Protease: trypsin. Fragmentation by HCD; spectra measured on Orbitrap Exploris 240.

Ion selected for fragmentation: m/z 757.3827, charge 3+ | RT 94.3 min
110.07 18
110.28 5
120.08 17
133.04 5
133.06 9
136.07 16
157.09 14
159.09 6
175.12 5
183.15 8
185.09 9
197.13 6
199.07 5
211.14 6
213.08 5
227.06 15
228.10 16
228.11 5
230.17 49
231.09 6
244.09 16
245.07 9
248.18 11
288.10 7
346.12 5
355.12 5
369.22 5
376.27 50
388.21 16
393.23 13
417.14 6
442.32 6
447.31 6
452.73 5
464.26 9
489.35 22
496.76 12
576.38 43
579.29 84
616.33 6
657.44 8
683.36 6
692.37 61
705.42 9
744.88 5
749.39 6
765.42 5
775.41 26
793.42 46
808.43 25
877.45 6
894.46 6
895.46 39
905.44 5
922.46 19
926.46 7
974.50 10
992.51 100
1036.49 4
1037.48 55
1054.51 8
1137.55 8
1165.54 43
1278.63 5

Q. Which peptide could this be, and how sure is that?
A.
1) (tmt)-YADLTEDQLPSCESLK(tmt) [0.99]

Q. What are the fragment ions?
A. 376.27 [y(1)] | 489.35 [y(2)] | 576.38 [y(3)] | 705.42 [y(4)] | 808.43 [y(5)] | 895.46 [y(6)] | 992.51 [y(7)] | 496.76 [y(7)(2+)] | 393.23 [b(1)] | 464.26 [b(2)] | 579.29 [b(3)] | 692.37 [b(4)] | 793.42 [b(5)] | 922.46 [b(6)] | 1037.48 [b(7)] | 1165.54 [b(8)] | 1278.63 [b(9)] | 877.45 [y(6)-H2O] | 974.50 [y(7)-H2O] | 775.41 [b(5)-H2O] | 765.42 [a(5)] | 894.46 [a(6)] | 1137.55 [a(8)] | 157.09 [internal PS-CO] | 183.15 [internal LP-CO] | 185.09 [internal PS] | 211.14 [internal LP] | 213.08 [internal TE-H2O] | 227.06 [internal ED-H2O] | 231.09 [internal TE] | 244.09 [internal DQ] | 245.07 [internal ED] | 288.10 [internal PSC] | 346.12 [internal TED] | 417.14 [internal PSCE] | 136.07 [immonium Y] | 230.17 [intact tag]

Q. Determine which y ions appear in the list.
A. y1, y2, y3, y4, y5, y6 and y7.

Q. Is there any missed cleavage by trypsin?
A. No missed sites.

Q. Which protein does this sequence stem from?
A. Phosphoglycerate mutase 1 (Pgam1, Q9DBJ1), residues 142 to 157.